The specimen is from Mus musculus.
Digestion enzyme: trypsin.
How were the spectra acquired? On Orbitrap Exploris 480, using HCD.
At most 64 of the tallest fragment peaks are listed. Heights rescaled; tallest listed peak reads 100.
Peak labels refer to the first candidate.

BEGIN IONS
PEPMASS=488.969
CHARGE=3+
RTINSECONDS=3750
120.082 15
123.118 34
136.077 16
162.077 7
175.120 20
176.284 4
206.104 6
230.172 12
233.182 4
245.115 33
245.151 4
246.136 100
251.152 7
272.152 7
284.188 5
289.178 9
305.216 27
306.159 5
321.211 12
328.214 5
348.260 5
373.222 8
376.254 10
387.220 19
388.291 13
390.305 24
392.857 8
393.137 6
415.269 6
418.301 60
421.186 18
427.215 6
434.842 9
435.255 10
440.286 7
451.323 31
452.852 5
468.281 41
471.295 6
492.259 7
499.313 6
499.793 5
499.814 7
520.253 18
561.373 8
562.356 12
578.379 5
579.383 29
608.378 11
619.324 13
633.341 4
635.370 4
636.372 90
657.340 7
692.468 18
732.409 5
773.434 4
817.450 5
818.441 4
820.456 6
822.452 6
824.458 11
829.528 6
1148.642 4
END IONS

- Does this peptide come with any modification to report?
  Yes, the following: a TMTpro tag on the N-terminus and a TMTpro tag on K7.

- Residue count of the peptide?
  Residues: 7.

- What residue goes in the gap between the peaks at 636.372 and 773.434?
  Observed 137.062, residue mass 137.059, matched to histidine (H).

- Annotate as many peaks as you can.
  451.32 -> y1 +K[+304.2071], 579.38 -> y2 +Q, 692.47 -> y3 +L, 829.53 -> y4 +H, 415.27 -> y4++, 499.31 -> y6++ +PA, 468.28 -> b1 +[+304.2071]-Y, 636.37 -> b3 +PA, 773.43 -> b4 +H, 387.22 -> b4++, 561.37 -> y2-H2O, 562.36 -> y2-NH3, 440.29 -> a1, 608.38 -> a3, 306.16 -> internal-PAH, 136.08 -> immonium Y, 305.22 -> cleaved tag, 499.81 -> y6++ isotope

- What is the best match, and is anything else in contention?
  [+304.2071]-YPAHLQK[+304.2071] (0.98)